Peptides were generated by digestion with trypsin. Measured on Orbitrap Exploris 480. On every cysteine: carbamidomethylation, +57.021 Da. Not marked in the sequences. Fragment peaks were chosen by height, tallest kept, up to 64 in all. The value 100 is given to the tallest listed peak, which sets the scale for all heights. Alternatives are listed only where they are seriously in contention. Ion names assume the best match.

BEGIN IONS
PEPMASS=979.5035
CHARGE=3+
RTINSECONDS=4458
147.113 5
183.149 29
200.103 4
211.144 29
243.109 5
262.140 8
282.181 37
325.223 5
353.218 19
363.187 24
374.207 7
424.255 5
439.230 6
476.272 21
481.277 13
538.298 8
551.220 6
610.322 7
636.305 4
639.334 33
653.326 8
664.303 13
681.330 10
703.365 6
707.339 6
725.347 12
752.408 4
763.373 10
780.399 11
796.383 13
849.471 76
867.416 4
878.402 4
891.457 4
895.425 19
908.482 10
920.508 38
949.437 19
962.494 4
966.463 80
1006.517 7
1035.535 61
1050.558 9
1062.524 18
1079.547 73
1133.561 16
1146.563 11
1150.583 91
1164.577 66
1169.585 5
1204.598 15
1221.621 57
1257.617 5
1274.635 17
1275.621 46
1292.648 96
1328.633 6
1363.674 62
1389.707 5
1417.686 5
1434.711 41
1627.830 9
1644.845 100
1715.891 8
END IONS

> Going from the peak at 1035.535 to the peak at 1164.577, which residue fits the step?
Delta = 129.042; match: glutamate (E) (residue mass 129.043).

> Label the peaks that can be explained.
147.113 = y1, 262.140 = y2, 363.187 = y3, 476.272 = y4, 639.334 = y5, 849.471 = y7, 920.508 = y8, 1035.535 = y9, 1164.577 = y10, 1363.674 = y12, 1434.711 = y13, 1715.891 = y16, 243.109 = b3, 681.330 = b7, 780.399 = b8, 895.425 = b9, 966.463 = b10, 1079.547 = b11, 1150.583 = b12, 1221.621 = b13, 1292.648 = b14, 1389.707 = b15, 1146.563 = y10-18, 1417.686 = y13-17, 551.220 = b6-17, 664.303 = b7-17, 763.373 = b8-17, 878.402 = b9-17, 949.437 = b10-17, 1062.524 = b11-17, 1133.561 = b12-17, 1204.598 = b13-17, 1275.621 = b14-17, 1627.830 = b18-17, 752.408 = a8, 183.149 = int(PL-28), 200.103 = int(AQ), 211.144 = int(PL), 282.181 = int(APL), 353.218 = int(AAPL), 374.207 = int(PIY), 439.230 = int(PNNL), 481.277 = int(PLAAQ), 538.298 = int(PNNLV), 610.322 = int(PLAAQE), 653.326 = int(PNNLVD), 703.365 = int(PIYLTD)

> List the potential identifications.
AGNPNNLVDALAAAPLAAQEDAPIYLTDK
Confidence: 0.99

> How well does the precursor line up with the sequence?
Computed m/z 979.5048, giving -1.4 ppm error.

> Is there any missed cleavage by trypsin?
There are none.

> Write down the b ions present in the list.
b3, b7, b8, b9, b10, b11, b12, b13, b14 and b15.